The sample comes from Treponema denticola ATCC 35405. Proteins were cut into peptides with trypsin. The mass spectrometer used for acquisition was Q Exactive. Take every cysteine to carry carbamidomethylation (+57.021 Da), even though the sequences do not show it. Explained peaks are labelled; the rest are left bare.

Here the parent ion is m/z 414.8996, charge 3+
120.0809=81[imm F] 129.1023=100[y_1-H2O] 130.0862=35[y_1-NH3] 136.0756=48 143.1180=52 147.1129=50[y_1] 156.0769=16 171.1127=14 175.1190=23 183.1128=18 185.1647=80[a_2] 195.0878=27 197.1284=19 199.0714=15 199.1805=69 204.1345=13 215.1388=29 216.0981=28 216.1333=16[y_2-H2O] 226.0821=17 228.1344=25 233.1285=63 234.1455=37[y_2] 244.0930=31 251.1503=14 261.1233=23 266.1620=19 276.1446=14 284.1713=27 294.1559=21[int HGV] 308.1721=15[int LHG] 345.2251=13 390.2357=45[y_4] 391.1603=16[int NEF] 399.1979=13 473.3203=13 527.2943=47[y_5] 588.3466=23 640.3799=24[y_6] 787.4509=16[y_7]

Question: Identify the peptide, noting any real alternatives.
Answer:
#1 VLNEFLHGVSK: 99%

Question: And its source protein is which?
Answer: Cytoplasmic filament protein A (cfpA, Q73PF7), residues 572 to 582.

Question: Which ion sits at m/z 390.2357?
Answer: What appears at m/z 390.2357 is y_4, namely the last 4 residues (GVSK), charge 1+.